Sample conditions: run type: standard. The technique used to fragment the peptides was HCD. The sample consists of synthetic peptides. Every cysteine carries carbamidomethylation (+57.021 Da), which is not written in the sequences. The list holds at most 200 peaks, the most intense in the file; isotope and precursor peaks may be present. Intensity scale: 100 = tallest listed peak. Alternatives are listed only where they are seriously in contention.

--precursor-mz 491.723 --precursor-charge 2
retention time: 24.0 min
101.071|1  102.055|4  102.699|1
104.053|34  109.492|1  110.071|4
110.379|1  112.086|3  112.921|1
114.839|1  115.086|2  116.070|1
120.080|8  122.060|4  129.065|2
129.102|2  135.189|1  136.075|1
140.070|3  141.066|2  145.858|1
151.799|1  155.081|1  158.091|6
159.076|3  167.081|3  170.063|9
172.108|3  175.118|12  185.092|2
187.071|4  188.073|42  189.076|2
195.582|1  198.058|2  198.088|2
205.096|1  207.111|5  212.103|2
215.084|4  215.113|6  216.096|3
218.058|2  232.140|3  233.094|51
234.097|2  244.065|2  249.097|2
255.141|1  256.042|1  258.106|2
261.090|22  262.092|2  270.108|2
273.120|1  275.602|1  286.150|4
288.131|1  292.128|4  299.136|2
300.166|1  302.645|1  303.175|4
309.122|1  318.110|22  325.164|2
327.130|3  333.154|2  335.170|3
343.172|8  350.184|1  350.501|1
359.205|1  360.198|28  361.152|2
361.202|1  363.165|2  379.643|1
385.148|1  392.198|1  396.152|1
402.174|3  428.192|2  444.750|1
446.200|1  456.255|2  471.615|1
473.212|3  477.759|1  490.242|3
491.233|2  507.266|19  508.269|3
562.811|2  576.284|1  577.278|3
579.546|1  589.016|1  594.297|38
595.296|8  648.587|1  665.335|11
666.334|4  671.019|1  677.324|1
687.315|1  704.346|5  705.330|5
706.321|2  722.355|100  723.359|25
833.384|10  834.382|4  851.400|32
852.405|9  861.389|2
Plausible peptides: {"MEGASFGAGR": "high"}
Mods: none
Theoretical neutral mass: 981.4338 Da
Cleavages seen: 9 of 9
What each peak is: [(101.071, "int. GA-CO"), (102.055, "immonium E"), (104.053, "immonium M"), (112.086, "immonium R-NH3"), (120.080, "immonium F"), (129.065, "int. GA"), (141.066, "int. AS-H2O"), (158.091, "y1-NH3"), (159.076, "int. AS"), (175.118, "y1"), (187.071, "int. EG"), (198.088, "int. GAS-H2O"), (205.096, "int. FG"), (215.113, "y2-NH3"), (216.096, "int. GAS"), (232.140, "y2"), (233.094, "a2"), (234.097, "a2 iso1"), (258.106, "int. EGA"), (261.090, "b2"), (262.092, "b2 iso1"), (286.150, "y3-NH3"), (292.128, "int. SFG"), (303.175, "y3"), (318.110, "b3"), (333.154, "int. FGAG"), (343.172, "y4-NH3"), (360.198, "y4"), (361.202, "y4 iso1"), (363.165, "int. GASF"), (507.266, "y5"), (508.269, "y5 iso1"), (576.284, "y6-H2O"), (594.297, "y6"), (595.296, "y6 iso1"), (665.335, "y7"), (666.334, "y7 iso1"), (704.346, "y8-H2O"), (705.330, "y8-NH3"), (722.355, "y8"), (723.359, "y8 iso1"), (833.384, "y9-H2O"), (834.382, "y9-H2O iso1"), (851.400, "y9"), (852.405, "y9 iso1")]